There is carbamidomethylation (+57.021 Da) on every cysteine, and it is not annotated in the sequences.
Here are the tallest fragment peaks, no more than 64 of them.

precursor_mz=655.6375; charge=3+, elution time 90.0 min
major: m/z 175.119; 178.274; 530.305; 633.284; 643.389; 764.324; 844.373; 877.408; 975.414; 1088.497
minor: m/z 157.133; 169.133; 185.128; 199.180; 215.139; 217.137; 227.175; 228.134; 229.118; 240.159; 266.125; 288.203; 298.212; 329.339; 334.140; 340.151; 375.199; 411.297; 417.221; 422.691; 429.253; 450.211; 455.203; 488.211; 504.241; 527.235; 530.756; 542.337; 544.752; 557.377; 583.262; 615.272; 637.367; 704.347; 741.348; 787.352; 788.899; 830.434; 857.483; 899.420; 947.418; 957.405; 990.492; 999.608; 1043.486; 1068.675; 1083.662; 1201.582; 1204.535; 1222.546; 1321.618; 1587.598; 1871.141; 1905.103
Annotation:
ion	m/z
y1 +R	175.119
y3 +AE	375.199
y4 +E	504.241
y5 +E	633.284
y6 +M	764.324
y7 +L	877.408
y8 +L	990.492
b3 +(+42.01)-FQH	455.203
b4 +Q	583.262
b6 +GF	787.352
b7 +G	844.373
b7++	422.691
b8 +M	975.414
b8++	488.211
b9 +L	1088.497
b9++	544.752
b10 +L	1201.582
y5-H2O	615.272
b8-H2O	957.405
a8	947.418
internal LL-CO	199.180
internal LL	227.175
internal QH	266.125
Interpretation: (+42.01)-FQHQGFGMLLMEEAER
Estimated confidence: weak, 50%
Other contenders: another sequence or form (weak, 50%)

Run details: Proteolysis: trypsin. The peptides were measured on Orbitrap Fusion Lumos.